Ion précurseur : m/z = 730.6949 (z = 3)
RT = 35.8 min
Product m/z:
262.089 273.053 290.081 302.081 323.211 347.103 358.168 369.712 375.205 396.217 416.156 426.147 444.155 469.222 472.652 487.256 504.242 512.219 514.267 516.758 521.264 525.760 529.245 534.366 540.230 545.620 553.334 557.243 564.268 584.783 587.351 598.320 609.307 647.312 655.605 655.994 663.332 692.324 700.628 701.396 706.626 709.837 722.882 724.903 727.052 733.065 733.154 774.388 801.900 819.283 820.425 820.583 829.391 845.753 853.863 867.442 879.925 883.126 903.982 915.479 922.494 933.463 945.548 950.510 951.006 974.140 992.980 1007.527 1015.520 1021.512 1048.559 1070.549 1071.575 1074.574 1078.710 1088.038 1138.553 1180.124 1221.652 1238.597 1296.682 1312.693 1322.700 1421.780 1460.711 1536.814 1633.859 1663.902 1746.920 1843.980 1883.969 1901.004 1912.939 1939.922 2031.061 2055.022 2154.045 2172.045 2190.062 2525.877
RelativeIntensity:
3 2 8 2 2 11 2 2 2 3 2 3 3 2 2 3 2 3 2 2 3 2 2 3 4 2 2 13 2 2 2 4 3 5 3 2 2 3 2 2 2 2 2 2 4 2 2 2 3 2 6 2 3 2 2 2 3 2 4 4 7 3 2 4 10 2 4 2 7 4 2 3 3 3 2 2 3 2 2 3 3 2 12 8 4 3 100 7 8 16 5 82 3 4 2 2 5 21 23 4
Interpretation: C[Carbamidomethyl]EGPIPDVTFELLREGETK - 0.99
Mods: carbamidomethylation on C1
Molecular formula: C95H152N24O33S
Monoisotopic mass: 2189.0674 Da
Precursor error: -2.1 ppm
Intensity explained: 55%
Bond coverage: 10 of 18
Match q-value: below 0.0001
From protein: Alpha-1B-glycoprotein (A1BG, P04217)
Residues: 423-441
Species: Homo sapiens
Identified fragments:
- a2+, 262.089
- b2+, 290.081
- b3+, 347.103
- b4-H2O+, 426.147
- b4+, 444.155
- a5+, 529.245
- b5+, 557.243
- y16++, 922.494
- y8+, 945.548
- y17++, 951.006
- y18++, 1015.520
- y9+, 1074.574
- y10+, 1221.652
- y11+, 1322.700
- y12+, 1421.780
- y14+, 1633.859
- y15+, 1746.920
- y16+, 1843.980
- y17-NH3+, 1883.969
- y17+, 1901.004

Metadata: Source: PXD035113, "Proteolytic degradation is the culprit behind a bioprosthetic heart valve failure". The sample analysed here came from Homo sapiens. Digestion of the proteins employed trypsin. Acquisition was done on maXis.